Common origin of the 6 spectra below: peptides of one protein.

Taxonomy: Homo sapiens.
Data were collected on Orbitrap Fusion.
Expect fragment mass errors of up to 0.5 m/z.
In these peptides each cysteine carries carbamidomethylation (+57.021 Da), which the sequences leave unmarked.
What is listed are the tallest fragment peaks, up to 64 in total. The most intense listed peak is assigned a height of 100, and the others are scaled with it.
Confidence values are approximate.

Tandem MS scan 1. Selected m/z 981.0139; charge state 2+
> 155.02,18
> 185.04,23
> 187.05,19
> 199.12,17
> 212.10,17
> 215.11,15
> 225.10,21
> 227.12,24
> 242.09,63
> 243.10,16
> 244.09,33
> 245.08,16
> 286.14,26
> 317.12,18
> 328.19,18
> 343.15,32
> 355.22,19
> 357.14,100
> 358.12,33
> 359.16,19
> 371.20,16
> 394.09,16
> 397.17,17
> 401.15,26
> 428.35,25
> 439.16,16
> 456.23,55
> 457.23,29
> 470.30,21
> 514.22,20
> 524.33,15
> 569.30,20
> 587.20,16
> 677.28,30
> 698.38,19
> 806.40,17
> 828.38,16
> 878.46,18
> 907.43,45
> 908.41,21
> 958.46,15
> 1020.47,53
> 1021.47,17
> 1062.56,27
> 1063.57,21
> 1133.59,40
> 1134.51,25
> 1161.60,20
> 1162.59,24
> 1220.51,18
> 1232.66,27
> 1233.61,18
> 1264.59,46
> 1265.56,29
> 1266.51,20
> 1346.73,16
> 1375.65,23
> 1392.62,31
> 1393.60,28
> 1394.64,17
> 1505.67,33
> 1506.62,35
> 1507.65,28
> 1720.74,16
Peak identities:
* 357.14 = b3
* 242.09 = b2
* 456.23 = b4
* 1020.47 = y8
* 1264.59 = y10
* 907.43 = y7
* 1133.59 = y9
* 1506.62 = y12 iso1
* 1505.67 = y12
* 358.12 = b3 iso1
* 1392.62 = y11
* 677.28 = y5
* 1265.56 = y10 iso1
* 1393.60 = y11 iso1
* 401.15 = y3
* 286.14 = y2
* 1134.51 = y9 iso1
* 1375.65 = y11-NH3
* 908.41 = y7 iso1
* 225.10 = b2-NH3
* 569.30 = b5
* 514.22 = y4
* 155.02 = y1
* 1021.47 = y8 iso1
* 806.40 = y6
* 439.16 = b4-NH3
* 828.38 = b7
Peptide candidates:
1. IQDVLQMLLTEYLDMK(+8) [firm]

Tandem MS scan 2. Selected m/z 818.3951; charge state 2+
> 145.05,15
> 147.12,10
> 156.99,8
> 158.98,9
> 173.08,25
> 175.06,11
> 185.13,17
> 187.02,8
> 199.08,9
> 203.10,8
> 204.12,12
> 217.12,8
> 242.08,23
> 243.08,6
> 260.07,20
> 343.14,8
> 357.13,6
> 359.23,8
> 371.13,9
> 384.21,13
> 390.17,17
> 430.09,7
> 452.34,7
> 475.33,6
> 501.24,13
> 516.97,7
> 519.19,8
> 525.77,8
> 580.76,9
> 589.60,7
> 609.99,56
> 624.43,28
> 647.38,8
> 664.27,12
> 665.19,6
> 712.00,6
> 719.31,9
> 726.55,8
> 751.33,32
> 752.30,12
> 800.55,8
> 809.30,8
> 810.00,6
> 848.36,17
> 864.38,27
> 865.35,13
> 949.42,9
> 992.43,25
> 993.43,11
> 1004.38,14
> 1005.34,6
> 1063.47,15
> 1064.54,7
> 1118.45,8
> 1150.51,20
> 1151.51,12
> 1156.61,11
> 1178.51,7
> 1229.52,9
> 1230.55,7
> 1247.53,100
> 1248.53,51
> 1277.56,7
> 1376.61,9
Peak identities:
* 1247.53 = y12
* 1248.53 = y12 iso1
* 751.33 = y7
* 624.43 = y12^2
* 864.38 = y8
* 173.08 = b2
* 992.43 = y9
* 242.08 = y2 or b3-H2O
* 1150.51 = y11
* 260.07 = b3
* 185.13 = y1
* 1063.47 = y10
* 145.05 = a2
* 865.35 = y8 iso1
* 501.24 = y5
* 664.27 = y6
* 1151.51 = y11 iso1
* 752.30 = y7 iso1
* 993.43 = y9 iso1
* 371.13 = b4-H2O
* 1229.52 = y12-H2O
* 1376.61 = y13
* 809.30 = precursor-H2O^2
* 343.14 = y3
* 1118.45 = b11-NH3
* 1178.51 = a12
* 430.09 = y4
* 1064.54 = y10 iso1
* 665.19 = y6 iso1
Peptide candidates:
1. TASEPSAQLSYASTGR(+10) [firm]

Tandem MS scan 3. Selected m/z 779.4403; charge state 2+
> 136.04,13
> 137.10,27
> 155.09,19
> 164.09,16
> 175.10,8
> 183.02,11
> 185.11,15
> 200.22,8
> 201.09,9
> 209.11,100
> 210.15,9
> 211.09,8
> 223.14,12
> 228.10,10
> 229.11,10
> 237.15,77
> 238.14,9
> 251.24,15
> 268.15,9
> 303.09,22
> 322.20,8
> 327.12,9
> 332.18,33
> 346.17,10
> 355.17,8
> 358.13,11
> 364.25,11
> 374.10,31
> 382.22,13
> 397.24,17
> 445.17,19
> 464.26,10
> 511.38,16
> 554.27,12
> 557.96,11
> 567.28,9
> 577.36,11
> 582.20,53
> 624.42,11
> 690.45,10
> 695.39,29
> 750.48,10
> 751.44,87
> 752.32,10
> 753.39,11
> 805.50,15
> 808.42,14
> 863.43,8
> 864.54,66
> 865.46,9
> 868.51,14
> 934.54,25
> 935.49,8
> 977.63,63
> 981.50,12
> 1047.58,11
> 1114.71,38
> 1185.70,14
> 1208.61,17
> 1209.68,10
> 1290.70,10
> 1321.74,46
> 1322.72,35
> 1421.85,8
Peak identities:
* 209.11 = a2
* 237.15 = b2
* 1321.74 = y11
* 1322.72 = y11 iso1
* 332.18 = b3-H2O
* 137.10 = y1-H2O
* 934.54 = b8
* 155.09 = y1
* 1208.61 = y10
* 511.38 = y4
* 805.50 = b7
* 251.24 = y2-NH3
* 868.51 = y7
* 382.22 = y3
* 981.50 = y8
* 753.39 = y6
* 364.25 = y3-H2O
* 1047.58 = b9
* 577.36 = b5
* 624.42 = y5
* 464.26 = b4
* 1290.70 = b11
* 1209.68 = y10 iso1
* 690.45 = b6
* 268.15 = y2
* 322.20 = a3
* 935.49 = b8 iso1
Peptide candidates:
1. HVLNLLDEIENIK(+8) [firm]

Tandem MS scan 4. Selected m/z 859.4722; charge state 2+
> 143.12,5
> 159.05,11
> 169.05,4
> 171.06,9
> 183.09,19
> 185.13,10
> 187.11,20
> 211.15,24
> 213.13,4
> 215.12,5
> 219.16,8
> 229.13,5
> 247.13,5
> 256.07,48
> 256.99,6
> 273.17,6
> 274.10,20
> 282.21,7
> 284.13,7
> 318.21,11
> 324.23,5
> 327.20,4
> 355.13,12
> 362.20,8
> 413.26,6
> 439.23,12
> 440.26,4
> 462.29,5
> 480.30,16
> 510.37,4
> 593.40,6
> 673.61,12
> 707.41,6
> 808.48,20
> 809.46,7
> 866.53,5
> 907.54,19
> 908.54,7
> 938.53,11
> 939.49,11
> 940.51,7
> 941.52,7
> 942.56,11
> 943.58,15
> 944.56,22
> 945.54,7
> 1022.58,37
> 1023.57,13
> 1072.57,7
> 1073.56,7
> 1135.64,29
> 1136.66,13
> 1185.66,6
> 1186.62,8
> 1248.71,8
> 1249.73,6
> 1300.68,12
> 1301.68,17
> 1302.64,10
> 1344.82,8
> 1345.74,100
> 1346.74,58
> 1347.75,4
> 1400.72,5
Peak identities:
* 1345.74 = y12
* 1346.74 = y12 iso1
* 256.07 = b3-H2O
* 1022.58 = y9
* 1135.64 = y10
* 808.48 = y7
* 187.11 = b2
* 274.10 = b3
* 907.54 = y8
* 480.30 = y4
* 1023.57 = y9 iso1
* 1136.66 = y10 iso1
* 673.61 = y12^2
* 355.13 = b4-H2O
* 159.05 = a2
* 185.13 = y1
* 1248.71 = y11
* 282.21 = y2
* 908.54 = y8 iso1
* 809.46 = y7 iso1
* 707.41 = y6
* 593.40 = y5
* 1249.73 = y11 iso1
* 462.29 = y4-H2O
* 169.05 = b2-H2O
Peptide candidates:
1. DASVPLIDVTNLPTPR(+10) [firm]

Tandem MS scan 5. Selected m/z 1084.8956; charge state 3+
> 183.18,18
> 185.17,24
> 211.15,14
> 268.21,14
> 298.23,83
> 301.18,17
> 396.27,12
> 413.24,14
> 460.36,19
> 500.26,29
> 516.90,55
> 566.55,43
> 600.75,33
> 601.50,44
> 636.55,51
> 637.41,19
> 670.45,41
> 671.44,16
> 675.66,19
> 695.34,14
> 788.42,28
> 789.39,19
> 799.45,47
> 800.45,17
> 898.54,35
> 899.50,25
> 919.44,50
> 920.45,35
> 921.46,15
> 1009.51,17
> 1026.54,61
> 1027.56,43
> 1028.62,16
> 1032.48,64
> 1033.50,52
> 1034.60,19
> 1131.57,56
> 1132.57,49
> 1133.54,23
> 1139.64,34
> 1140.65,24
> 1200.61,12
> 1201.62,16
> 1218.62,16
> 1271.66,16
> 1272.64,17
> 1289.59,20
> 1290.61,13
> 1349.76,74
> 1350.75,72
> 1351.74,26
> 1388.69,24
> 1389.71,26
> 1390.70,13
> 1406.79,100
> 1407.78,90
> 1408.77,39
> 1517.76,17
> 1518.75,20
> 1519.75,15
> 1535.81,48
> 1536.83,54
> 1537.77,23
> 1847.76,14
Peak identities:
* 1406.79 = y13
* 1407.78 = y13 iso1
* 298.23 = y2
* 1349.76 = y12
* 1350.75 = y12 iso1
* 1032.48 = b9
* 1026.54 = y9
* 1131.57 = b10
* 516.90 = b9^2
* 1536.83 = y14 iso1
* 1033.50 = b9 iso1
* 919.44 = b8
* 1132.57 = b10 iso1
* 1535.81 = y14
* 799.45 = y7
* 1027.56 = y9 iso1
* 566.55 = b10^2
* 670.45 = y6
* 920.45 = b8 iso1
* 898.54 = y8
* 1139.64 = y10
* 500.26 = y4
* 788.42 = b7
* 1389.71 = y13-NH3
* 899.50 = y8 iso1
* 1388.69 = b13
* 185.17 = y1
* 1140.65 = y10 iso1
* 1518.75 = y14-NH3
* 1289.59 = b12
* 675.66 = y12^2
* 460.36 = b8^2
* 1272.64 = b12-NH3
* 301.18 = b2
* 1009.51 = y9-NH3 or y19-NH3^2
* 800.45 = y7 iso1
* 1517.76 = b14
* 1271.66 = b12-H2O
* 1218.62 = b11
* 671.44 = y6 iso1
* 1201.62 = b11-NH3
* 1519.75 = y14-NH3 iso1
* 413.24 = y3
* 695.34 = b13^2
* 1390.70 = y13-NH3 iso1
* 1200.61 = b11-H2O
* 396.27 = y3-NH3 or b3-H2O
Peptide candidates:
1. HYLSATDMLVSAVESLEGPLLQVEGLSDLR(+10) [firm]

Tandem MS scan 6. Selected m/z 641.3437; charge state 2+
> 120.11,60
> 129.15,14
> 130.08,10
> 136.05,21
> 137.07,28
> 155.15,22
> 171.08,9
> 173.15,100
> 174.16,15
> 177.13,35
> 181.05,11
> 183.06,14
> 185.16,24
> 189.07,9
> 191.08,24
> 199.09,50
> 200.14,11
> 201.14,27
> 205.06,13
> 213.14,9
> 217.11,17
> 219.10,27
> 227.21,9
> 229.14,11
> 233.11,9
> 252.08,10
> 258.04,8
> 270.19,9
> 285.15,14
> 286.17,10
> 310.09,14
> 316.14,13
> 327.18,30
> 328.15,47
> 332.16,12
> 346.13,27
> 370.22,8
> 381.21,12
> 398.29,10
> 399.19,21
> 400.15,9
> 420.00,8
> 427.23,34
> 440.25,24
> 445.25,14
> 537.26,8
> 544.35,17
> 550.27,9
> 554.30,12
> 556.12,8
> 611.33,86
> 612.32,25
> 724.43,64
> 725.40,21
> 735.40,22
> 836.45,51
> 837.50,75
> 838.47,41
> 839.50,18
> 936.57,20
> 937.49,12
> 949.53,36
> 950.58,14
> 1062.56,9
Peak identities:
* 611.33 = y6
* 837.50 = y8
* 724.43 = y7
* 199.09 = b2-H2O
* 328.15 = b3-H2O
* 838.47 = y8 iso1
* 427.23 = b4-H2O
* 327.18 = y3
* 137.07 = y1-H2O
* 346.13 = b3
* 612.32 = y6 iso1
* 440.25 = y4
* 155.15 = y1
* 725.40 = y7 iso1
* 936.57 = y9
* 217.11 = b2
* 445.25 = b4
* 554.30 = y5
* 270.19 = y2
* 189.07 = a2
* 537.26 = y5-NH3
Peptide candidates:
1. ESEVLIGNLGDK(+8) [firm]

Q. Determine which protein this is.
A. Exocyst complex component 4 (EXOC4, Q96A65).

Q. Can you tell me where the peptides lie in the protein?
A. HVLNLLDEIENIK (123-135), HYLSATDMLVSAVESLEGPLLQVEGLSDLR (149-178), DASVPLIDVTNLPTPR (224-239), IQDVLQMLLTEYLDMK (389-404), TASEPSAQLSYASTGR (408-423), ESEVLIGNLGDK (682-693).

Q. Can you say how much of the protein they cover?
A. 103 out of 974 residues (11%).